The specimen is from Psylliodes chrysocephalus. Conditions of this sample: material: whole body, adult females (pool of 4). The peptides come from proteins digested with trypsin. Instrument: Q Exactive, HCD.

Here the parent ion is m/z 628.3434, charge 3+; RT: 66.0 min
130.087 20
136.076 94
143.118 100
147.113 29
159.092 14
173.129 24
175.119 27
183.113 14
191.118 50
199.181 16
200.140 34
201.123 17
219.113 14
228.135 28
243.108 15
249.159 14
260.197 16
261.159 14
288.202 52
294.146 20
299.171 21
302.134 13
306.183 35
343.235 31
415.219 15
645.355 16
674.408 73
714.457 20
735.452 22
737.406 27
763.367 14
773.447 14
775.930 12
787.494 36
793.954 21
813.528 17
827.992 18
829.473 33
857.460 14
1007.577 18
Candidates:
1. [Carbamidomethyl]-LYDKEGLGYISVDLLK, 0.35
Observed mass: 1882.008 Da
Fragment ions: 147.113 y1 +K, 260.197 y2 +L, 674.408 y6, 787.494 y7 +I, 1007.577 y9 +GY, 763.367 b6, 130.087 y1-NH3, 645.355 y12-NH3^2+, 143.118 a1, 306.183 a2, 173.129 IS-CO internal, 183.113 IS-H2O internal, 201.123 IS internal, 228.135 GLG internal, 302.134 SVD internal, 415.219 ISVD internal, 136.076 immonium Y